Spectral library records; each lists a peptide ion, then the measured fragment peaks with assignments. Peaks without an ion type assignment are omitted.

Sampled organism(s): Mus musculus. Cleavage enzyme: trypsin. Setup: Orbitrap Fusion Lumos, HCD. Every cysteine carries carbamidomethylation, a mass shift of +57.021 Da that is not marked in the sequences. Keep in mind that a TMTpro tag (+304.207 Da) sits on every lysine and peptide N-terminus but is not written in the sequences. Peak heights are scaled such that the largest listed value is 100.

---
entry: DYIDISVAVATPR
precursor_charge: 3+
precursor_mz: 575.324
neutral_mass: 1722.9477
msms:
  112.087: 2.0  # imm R-NH3
  136.076: 4.2  # imm Y
  143.118: 4.3  # int. VA-CO
  159.113: 7.9  # int. SV-CO
  171.113: 5.0  # int. VA
  175.119: 5.4  # y1
  183.113: 3.9  # int. IS-H2O
  187.108: 4.4  # int. SV
  201.123: 12.2  # int. IS
  229.118: 5.4  # int. ID
  242.150: 1.7  # int. AVA
  255.145: 19.3  # y2-NH3
  258.145: 3.3  # int. SVA
  272.172: 9.8  # y2
  298.140: 15.8  # int. DIS-H2O
  305.215: 1.7  # cleaved tag
  316.151: 2.0  # int. DIS
  356.193: 2.9  # y3-NH3
  373.219: 11.4  # y3
  420.241: 15.1  # b1
  426.247: 5.9  # y4-H2O
  444.257: 30.3  # y4
  525.315: 1.5  # y5-H2O
  543.325: 37.3  # y5
  555.309: 4.9  # a2
  583.305: 46.1  # b2
  596.351: 3.0  # y6-H2O
  614.362: 67.2  # y6
  668.393: 3.5  # a3
  696.389: 37.2  # b3
  713.431: 18.0  # y7
  782.450: 2.0  # y8-H2O
  800.463: 30.7  # y8
  811.416: 100.0  # b4
  913.549: 3.7  # y9
  924.501: 8.4  # b5
  993.522: 37.6  # b6-H2O
  1011.532: 10.9  # b6
  1028.570: 3.6  # y10
Certainty: 99%

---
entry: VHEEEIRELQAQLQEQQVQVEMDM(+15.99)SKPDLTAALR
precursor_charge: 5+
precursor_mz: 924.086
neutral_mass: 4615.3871
msms:
  101.071: 28.3  # imm Q
  175.119: 15.2  # y1
  228.134: 15.5  # int. QV
  240.098: 33.5  # int. QE-H2O
  242.150: 11.6  # int. LQ
  257.124: 10.1  # int. QQ
  258.108: 11.1  # int. QE
  305.214: 15.9  # cleaved tag
  376.287: 7.8  # a1
  400.217: 8.2  # b4²⁺
  404.283: 28.6  # b1
  523.285: 17.8  # b10³⁺
  531.325: 10.4  # y5
  541.344: 7.6  # b2
  546.965: 12.0  # b11³⁺
  589.653: 16.8  # b12³⁺
  589.984: 32.8  # b12³⁺ 13C
  644.410: 32.5  # y6
  720.396: 9.3  # b9²⁺
  729.932: 17.4  # y11-CH4SO²⁺
  761.934: 12.7  # y11²⁺
  784.423: 51.0  # b10²⁺
  819.443: 10.1  # y12²⁺
  819.943: 51.4  # b11²⁺
  856.489: 56.8  # y8
  883.973: 100.0  # b12²⁺
  917.490: 14.8  # y14-CH4SO²⁺
  917.994: 27.5  # y14-CH4SO²⁺ 13C
  928.467: 8.5  # b5
  940.516: 44.1  # b13²⁺
  949.495: 11.3  # y14²⁺
  967.023: 14.0  # y15-CH4SO²⁺
  999.023: 15.6  # y15²⁺
  1004.548: 25.4  # b14²⁺
  1005.044: 35.7  # b14²⁺ 13C
  1063.051: 13.1  # y16²⁺
  1069.058: 19.3  # b15²⁺
  1069.563: 28.6  # b15²⁺ 13C
  1133.093: 13.0  # b16²⁺
  1197.124: 9.8  # b17²⁺
Certainty: 95%